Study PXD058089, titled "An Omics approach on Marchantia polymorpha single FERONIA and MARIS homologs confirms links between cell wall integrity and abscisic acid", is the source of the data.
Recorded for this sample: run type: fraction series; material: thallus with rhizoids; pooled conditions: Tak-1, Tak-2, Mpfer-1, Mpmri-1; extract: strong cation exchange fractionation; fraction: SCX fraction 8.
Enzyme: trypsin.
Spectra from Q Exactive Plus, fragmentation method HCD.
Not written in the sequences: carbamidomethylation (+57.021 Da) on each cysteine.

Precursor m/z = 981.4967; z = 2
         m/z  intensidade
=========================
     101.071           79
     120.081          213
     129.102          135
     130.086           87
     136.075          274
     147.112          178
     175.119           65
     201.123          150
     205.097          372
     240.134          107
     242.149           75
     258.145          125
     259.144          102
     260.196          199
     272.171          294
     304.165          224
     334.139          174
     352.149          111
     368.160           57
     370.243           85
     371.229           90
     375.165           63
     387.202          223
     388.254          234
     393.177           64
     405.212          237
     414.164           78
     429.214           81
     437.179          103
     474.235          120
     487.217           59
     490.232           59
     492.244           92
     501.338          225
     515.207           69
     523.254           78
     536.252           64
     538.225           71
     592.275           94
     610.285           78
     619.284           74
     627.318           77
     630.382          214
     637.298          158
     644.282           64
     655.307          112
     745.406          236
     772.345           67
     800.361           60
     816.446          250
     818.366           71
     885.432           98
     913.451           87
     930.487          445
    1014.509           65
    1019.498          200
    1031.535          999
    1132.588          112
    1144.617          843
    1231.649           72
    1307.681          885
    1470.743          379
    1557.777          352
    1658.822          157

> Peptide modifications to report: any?
No, none.

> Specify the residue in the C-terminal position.
Lysine, symbol K.

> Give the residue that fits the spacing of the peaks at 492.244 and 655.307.
Observed difference: 163.063. Matching residue: tyrosine (Y). Residue mass: 163.063.

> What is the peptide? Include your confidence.
FGVTSYYLTNADELQIK [99%]

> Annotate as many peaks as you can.
  1031.535 y9
  1307.681 y11
  1144.617 y10
  930.487 y8
  1470.743 y12
  205.097 b2
  1557.777 y13
  136.075 imm Y
  816.446 y7
  405.212 b4
  745.406 y6
  388.254 y3
  501.338 y4
  304.165 b3
  387.202 b4-H2O
  630.382 y5
  120.081 imm F
  260.196 y2
  147.112 y1
  334.139 internal TSY-H2O
  637.298 b6-H2O
  1658.822 y14
  201.123 internal VT
  129.102 y1-H2O
  258.145 internal GVT
  474.235 b5-H2O
  655.307 b6
  352.149 internal TSY
  240.134 internal GVT-H2O
  492.244 b5
  371.229 y3-NH3
  130.086 y1-NH3
  913.451 b8-H2O
  370.243 y3-H2O
  101.071 imm Q
  414.164 internal SYY
  242.149 internal LQ
  818.366 b7
  800.361 b7-H2O